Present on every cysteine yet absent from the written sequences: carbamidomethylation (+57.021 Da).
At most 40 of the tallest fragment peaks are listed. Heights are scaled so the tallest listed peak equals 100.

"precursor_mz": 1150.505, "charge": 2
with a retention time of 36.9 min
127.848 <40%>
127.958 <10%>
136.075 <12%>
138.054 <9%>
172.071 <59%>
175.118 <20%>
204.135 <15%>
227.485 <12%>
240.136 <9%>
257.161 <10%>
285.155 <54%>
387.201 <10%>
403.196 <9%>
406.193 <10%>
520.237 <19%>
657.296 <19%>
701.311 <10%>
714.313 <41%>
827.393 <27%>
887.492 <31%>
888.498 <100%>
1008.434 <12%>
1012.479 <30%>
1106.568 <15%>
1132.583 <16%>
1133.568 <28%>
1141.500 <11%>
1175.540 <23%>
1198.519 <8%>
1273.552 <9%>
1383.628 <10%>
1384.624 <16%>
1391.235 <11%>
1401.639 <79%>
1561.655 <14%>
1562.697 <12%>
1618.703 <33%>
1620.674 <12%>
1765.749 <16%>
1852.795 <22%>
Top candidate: GNLYSFGCPEYGQLGHNSDGK
Est. probability: 99%
Also possible: none close
Formula: C99H142N28O34S; Matched intensity: 60%; Backbone bonds with an ion: 15 of 20; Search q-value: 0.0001; From protein: Protein RCC2 (RCC2, A6QL85); Position in protein: 271-291; Neutral mass: 2298.995 Da; Order taken from the database: G1-N2, P9-E10, G12-Q13, S18-D19, G20-K21
Peak assignments: 136.075 Imm-Y, 172.071 b(2), 204.135 y(2), 257.161 a(3), 285.155 b(3), 406.193 y(4), 520.237 y(5), 657.296 y(6), 701.311 y(13)^2, 714.313 y(7), 827.393 y(8), 1008.434 y(18)^2, 1012.479 y(10), 1141.500 precursor-18^2, 1175.540 y(11), 1383.628 y(13)-18, 1384.624 y(13)-17, 1401.639 y(13), 1561.655 y(14), 1618.703 y(15), 1765.749 y(16), 1852.795 y(17)

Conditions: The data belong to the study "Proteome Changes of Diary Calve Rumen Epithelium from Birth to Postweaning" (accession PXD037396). The biological material was derived from Bos taurus. The sample: strain: Holstein; material: rumen epithelium. The protease here was trypsin. Note that the data were acquired on Q Exactive HF with HCD fragmentation.